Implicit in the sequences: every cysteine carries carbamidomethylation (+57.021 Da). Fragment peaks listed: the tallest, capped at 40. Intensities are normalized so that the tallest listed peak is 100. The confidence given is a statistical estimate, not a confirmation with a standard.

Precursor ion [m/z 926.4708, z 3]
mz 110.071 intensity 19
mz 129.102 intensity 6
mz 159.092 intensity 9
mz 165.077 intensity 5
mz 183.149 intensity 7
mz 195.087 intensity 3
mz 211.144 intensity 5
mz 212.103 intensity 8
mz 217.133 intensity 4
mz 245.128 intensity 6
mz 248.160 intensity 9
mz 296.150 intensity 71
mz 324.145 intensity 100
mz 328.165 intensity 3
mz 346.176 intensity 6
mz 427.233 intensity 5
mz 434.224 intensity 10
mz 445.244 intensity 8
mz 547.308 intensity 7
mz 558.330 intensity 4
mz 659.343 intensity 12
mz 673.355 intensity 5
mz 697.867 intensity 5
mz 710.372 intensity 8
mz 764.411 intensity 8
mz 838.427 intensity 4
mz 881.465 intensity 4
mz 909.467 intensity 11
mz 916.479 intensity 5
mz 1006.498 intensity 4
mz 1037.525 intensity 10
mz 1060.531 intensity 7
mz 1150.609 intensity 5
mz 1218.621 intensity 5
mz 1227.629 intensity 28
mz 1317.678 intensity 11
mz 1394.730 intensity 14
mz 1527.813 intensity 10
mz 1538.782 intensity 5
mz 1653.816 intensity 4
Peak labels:
m/z 248.16: y2
m/z 434.22: y4
m/z 547.31: y5
m/z 710.37: y6
m/z 838.43: y7
m/z 909.47: y8
m/z 1037.53: y9
m/z 1150.61: y10
m/z 1394.73: y12
m/z 697.87: y12(2+)
m/z 1538.78: y14
m/z 1653.82: y15
m/z 1227.63: y22(2+)
m/z 324.15: b2
m/z 881.47: b7
m/z 129.10: y1-H2O
m/z 1218.62: y22-H2O(2+)
m/z 296.15: a2
m/z 217.13: internal PF-CO
m/z 245.13: internal PF
m/z 328.17: internal PFT-H2O
m/z 346.18: internal PFT
m/z 445.24: internal PFTV
m/z 558.33: internal PFTVI
m/z 673.36: internal PFTVID
m/z 110.07: Imm-H
m/z 159.09: Imm-W
Suggested sequence: HWPFTVIDKDGSPFIQAQYLGETK
Posterior probability: 0.99
Modifications: none
Calculated monoisotopic mass: 2776.3861 Da
Explained intensity: 80%
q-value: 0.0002
Protein match: non-chaperonin molecular chaperone ATPase (A0A0F7ST05)
Order not shown by the fragments: H1-W2, P3-I7, D8-K9, G11-S12, P13-F14, G21-E22, T23-K24

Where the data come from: Taxon: Phaffia rhodozyma. Sample conditions: strain: CBS 6938; genotype: wild type; material: cells; time: 12 h culture; extract: K-ε-GG ubiquitin remnant peptide enrichment. Digestion protease: trypsin. Spectra were acquired by HCD fragmentation; the instrument was Q Exactive HF-X.